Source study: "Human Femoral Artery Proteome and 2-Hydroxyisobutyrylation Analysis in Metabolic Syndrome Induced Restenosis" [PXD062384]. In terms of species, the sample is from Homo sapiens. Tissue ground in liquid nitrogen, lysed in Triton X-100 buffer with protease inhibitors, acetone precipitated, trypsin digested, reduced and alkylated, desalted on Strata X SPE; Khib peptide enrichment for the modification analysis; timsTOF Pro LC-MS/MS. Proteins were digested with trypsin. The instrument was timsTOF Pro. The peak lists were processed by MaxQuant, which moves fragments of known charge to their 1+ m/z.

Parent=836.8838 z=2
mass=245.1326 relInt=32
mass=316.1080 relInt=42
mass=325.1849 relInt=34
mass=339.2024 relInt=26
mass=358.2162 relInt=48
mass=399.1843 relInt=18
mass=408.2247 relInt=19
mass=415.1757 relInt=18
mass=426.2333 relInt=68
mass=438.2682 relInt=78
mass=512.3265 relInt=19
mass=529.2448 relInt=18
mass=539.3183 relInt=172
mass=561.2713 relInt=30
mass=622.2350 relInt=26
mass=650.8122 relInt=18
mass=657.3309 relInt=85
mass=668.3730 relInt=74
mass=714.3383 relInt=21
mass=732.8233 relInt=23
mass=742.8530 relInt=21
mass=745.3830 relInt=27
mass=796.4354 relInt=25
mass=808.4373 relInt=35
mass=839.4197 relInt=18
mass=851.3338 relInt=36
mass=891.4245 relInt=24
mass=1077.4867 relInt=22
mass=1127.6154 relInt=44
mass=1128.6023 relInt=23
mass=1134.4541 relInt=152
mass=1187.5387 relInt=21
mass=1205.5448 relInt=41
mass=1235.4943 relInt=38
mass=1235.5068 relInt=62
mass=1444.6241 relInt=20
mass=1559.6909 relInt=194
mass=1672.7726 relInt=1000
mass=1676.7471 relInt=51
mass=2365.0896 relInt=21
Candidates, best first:
1) IPQVTPADSGEYVC(+57.02)H (0.99)
Formula: C72H109N19O25S | Theoretical neutral mass: 1671.7563 Da | Precursor mass error: -1.9 ppm | Bond coverage: 7 of 14 | Protein's organism: Homo sapiens | Precursor neutral mass: 1671.753 Da | Termini: one end was not made by the enzyme | Stretches of unproven order: P2-Q3, P6-D8, S9-Y12, C14-H15
Assignments: 316.1080 is y2; 415.1757 is y3; 851.3338 is y7; 1134.4541 is y10; 1235.4943 is y11; 1559.6909 is y14; 339.2024 is b3; 438.2682 is b4; 539.3183 is b5; 1444.6241 is y13-H2O; 1672.7726 is precursor; 325.1849 is internal PQV; 426.2333 is internal PQVT